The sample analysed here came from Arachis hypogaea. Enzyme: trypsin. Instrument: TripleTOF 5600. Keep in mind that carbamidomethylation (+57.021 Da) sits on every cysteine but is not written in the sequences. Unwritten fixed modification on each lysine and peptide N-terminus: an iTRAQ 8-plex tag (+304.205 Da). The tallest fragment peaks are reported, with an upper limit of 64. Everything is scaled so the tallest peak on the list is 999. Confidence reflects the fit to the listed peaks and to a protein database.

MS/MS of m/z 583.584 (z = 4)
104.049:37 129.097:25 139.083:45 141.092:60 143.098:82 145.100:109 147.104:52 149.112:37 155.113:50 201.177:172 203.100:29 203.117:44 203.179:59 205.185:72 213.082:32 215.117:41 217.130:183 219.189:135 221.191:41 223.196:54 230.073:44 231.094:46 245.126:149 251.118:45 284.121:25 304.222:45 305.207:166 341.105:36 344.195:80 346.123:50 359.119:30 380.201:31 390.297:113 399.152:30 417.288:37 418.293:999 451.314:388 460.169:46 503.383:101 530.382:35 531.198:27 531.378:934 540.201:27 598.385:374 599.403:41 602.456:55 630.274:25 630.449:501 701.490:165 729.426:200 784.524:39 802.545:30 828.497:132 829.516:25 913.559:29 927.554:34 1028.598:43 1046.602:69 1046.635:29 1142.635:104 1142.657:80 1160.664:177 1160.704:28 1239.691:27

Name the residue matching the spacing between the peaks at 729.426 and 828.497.
The step is 99.071; valine (V) has residue mass 99.068 and matches it.

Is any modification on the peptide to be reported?
Nope.

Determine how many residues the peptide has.
Residues: 15.

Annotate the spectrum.
245.13 (internal-PF); 344.20 (internal-PFV); 346.12 (internal-TED); 359.12 (internal-EDN); 390.30 (a1); 418.29 (b1); 451.31 (y1); 460.17 (internal-TEDN); 503.38 (a2); 531.38 (b2); 598.39 (y2); 602.46 (a3); 630.45 (b3); 701.49 (b4); 729.43 (y3); 784.52 (b5-H2O); 802.55 (b5); 828.50 (y4); 913.56 (b6-H2O); 927.55 (y5); 1028.60 (b7-H2O); 1046.60 (b7); 1142.64 (b8-H2O); 1160.66 (b8); 1239.69 (b9-H2O)

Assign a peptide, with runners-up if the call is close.
LLVATEDNPFVVMFK
Chance of being right: 99%
Other possibilities: none

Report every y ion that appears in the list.
y1, y2, y3, y4 and y5.